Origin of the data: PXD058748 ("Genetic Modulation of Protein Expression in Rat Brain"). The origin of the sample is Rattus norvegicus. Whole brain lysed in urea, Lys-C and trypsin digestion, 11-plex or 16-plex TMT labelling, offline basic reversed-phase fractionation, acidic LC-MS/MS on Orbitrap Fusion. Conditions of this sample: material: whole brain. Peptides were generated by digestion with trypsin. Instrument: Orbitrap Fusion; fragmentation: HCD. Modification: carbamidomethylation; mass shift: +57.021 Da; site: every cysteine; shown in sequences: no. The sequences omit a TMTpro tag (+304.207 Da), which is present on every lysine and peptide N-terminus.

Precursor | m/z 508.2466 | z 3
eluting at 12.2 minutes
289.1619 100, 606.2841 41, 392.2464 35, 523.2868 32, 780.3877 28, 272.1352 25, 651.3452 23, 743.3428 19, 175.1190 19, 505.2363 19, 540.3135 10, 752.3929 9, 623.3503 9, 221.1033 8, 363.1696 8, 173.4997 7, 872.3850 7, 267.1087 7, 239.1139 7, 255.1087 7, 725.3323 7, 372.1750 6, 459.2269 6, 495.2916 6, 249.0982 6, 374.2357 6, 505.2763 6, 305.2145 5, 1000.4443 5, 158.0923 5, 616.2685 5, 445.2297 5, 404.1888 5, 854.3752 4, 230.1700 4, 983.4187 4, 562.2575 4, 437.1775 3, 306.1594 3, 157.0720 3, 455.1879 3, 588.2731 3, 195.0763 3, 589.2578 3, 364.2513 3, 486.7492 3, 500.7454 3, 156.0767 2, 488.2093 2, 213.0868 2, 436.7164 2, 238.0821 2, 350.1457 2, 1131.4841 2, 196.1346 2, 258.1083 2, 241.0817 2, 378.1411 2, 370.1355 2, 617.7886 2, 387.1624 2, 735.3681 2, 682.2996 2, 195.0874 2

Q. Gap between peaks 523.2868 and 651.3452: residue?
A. gap=128.0584; residue=glutamine (Q); residue mass=128.0586

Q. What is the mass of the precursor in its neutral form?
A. Computed: 1521.718 Da. Method: (m/z − 1.00728) × 3.

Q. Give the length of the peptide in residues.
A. The peptide is 10 residues long.

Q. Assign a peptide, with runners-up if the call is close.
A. SMQEHTTDNR
Confidence: 0.99

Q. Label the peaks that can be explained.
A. y1-NH3 at 158.09, y1 at 175.12, int. HT-H2O at 221.10, int. HT at 239.11, int. EH-H2O at 249.10, int. QE at 258.11, int. EH at 267.11, y2-NH3 at 272.14, y2 at 289.16, whole tag at 305.21, y6-H2O²⁺ at 363.17, a1 at 364.25, y6²⁺ at 372.18, y3-NH3 at 387.16, b1 at 392.25, y3 at 404.19, int. HTTD at 455.19, b5²⁺ at 459.23, y4-NH3 at 488.21, a2 at 495.29, b6-H2O²⁺ at 500.75, y4 at 505.24, b2-H2O at 505.28, b2 at 523.29, y5-H2O at 588.27, y5-NH3 at 589.26, y5 at 606.28, b8²⁺ at 617.79, a3 at 623.35, b3 at 651.35, y6-H2O at 725.33, y6 at 743.34, a4 at 752.39, b4 at 780.39, y7-H2O at 854.38, y7 at 872.39, y8-NH3 at 983.42, y8 at 1000.44, y9 at 1131.48